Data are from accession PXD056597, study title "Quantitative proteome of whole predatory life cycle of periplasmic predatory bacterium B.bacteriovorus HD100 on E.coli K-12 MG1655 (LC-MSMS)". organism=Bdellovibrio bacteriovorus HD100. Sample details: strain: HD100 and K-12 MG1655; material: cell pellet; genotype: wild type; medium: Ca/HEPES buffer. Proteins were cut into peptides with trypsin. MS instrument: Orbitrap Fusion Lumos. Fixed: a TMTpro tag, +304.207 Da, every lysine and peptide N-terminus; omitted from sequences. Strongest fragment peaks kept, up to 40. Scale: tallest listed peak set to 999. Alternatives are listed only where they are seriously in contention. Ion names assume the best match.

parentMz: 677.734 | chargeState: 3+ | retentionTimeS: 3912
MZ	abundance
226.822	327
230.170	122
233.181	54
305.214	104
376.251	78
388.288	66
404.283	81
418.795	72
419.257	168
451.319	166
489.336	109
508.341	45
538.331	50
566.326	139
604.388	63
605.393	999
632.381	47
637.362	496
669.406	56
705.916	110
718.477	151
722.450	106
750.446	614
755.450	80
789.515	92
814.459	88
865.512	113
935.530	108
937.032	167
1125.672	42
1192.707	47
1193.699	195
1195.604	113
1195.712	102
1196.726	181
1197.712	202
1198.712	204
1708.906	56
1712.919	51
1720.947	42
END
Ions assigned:
- y11, 1195.604
- y12²⁺ +K, 814.459
- b1 +V, 404.283
- b2²⁺ +K, 418.795
- b7²⁺, 632.381
- b8²⁺ +F, 705.916
- b9²⁺ +V, 755.450
- whole tag, 305.214
Possible peptides: {"VKPEGSGFVIAYR": 0.90}
Modifications: only the fixed ones | Elemental formula: C82[13C]14H153N19[15N]4O24 | Explained intensity: 11% | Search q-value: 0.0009 | Source protein: TsaA-like domain-containing protein (Bd1731, Q6MMA5) | Protein's organism: Bdellovibrio bacteriovorus | Residues the ladder does not order: P3-G7, I10-R13
Likely co-fragmented peptide: NFALPGK/2 at m/z 677.92, with y1 451.319, y2 508.341, b2 566.326, y3 605.393, b3 637.362, y4 718.477, b4 750.446, y5 789.515